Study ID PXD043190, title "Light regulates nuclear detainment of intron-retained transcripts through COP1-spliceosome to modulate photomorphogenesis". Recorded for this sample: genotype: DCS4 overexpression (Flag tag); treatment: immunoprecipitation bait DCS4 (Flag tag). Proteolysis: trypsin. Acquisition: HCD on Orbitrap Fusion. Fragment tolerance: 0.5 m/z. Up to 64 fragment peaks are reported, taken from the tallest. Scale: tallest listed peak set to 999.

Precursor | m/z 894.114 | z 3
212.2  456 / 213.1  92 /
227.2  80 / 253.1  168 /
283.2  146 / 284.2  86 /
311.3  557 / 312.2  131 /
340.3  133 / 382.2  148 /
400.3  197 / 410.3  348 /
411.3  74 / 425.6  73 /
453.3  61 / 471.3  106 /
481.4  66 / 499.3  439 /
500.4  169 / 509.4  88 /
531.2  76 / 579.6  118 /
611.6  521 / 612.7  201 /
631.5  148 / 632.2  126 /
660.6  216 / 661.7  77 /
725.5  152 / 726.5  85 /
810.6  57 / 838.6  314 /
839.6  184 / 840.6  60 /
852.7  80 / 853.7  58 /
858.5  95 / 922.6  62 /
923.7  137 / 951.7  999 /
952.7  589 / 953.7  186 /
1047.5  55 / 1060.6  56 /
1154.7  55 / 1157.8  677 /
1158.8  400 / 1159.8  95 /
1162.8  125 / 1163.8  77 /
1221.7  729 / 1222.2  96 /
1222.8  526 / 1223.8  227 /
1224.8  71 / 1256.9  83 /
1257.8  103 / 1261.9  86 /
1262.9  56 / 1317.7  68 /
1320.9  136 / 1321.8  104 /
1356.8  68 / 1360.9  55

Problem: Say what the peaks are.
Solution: {"660.6": "y5+", "922.6": "y7+ +M[Oxidation]D", "1221.7": "y10+ +PSD", "611.6": "y10++", "1320.9": "y11+ +V", "253.1": "b2+ +HD", "400.3": "b3+ +F", "499.3": "b4+ +V", "725.5": "b6+ +PE", "838.6": "b7+ +L", "951.7": "b8+ +I", "1162.8": "b10+ +PN", "1261.9": "b11+ +V", "631.5": "b11++", "1360.9": "b12+ +V", "382.2": "b3-H2O+", "481.4": "b4-H2O+", "471.3": "a4+", "923.7": "a8+", "500.4": "b4+ M+1", "661.7": "y5+ M+1", "726.5": "b6+ M+1", "839.6": "b7+ M+1", "952.7": "b8+ M+1", "1163.8": "b10+ M+1", "1262.9": "b11+ M+1", "1321.8": "y11+ M+1"}

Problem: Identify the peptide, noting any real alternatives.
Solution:
- HDFVPELIPNVVVPSDM[Oxidation]DELKDR: 99%

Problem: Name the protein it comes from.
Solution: ATP-dependent RNA helicase DEAH11, chloroplastic (At4g01020, P0CE10), residues 156 to 178; it is shared, with other genes numbering 2.

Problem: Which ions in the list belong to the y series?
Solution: y5, y7, y10 and y11.

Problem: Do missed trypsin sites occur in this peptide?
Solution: Total missed: 1 (after K21).

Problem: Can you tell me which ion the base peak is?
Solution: The peak at m/z 951.7 comes from b8+, that is, the first 8 residues (HDFVPELI), charge 1+.